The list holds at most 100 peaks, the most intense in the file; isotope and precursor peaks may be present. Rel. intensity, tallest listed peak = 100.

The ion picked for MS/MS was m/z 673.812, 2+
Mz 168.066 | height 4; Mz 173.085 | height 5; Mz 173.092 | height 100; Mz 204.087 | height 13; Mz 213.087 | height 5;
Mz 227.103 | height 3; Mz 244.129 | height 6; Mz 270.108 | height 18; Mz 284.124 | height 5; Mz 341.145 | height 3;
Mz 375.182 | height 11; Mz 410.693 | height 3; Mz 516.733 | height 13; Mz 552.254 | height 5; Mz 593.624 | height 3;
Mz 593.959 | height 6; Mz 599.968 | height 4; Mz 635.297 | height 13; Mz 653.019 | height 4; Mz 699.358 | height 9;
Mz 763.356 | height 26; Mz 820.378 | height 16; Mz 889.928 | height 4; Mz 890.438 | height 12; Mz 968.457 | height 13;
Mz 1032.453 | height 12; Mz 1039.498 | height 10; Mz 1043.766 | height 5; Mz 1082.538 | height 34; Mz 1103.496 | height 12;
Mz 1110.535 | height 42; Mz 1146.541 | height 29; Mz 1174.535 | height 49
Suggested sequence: RM(ox)APYQGPDAAPG
Assignment confidence: 99%
Mods: oxidation on M2
Formula: C57H87N17O19S
Monoisotopic mass: 1345.6085 Da
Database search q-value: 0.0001
Protein match: Alpha-actinin-4 (Actn4, P57780)
Observed mass: 1345.609 Da
Order not fixed by the main ion series: R1-A3, P4-Y5, P8-D9, P12-G13
Peak annotations:
y2: 173.092
internal PD: 213.087
y3: 244.129
internal GPD: 270.108
internal PDA: 284.124
internal GPDA: 341.145
b3: 375.182
b7^2+: 410.693
b9^2+: 516.733
b10^2+: 552.254
b5: 635.297
b6-CH4SO: 699.358
b6: 763.356
b7: 820.378
b9-CH4SO: 968.457
b9: 1032.453
b10-CH4SO: 1039.498
b10: 1103.496
b11-CH4SO: 1110.535
a11: 1146.541
b11: 1174.535

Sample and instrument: MHC-II (I-Ab) complexes were immunoprecipitated with Y-3P antibody, acid-eluted and cleaned by SCX and C18 solid-phase extraction. Bacterial pellets were lysed in SDC and digested with Lys-C/trypsin. Nano-LC C18 reversed phase with positive-mode HCD DDA on a Q Exactive. There was no protease digestion in this experiment. Data acquired on Q Exactive.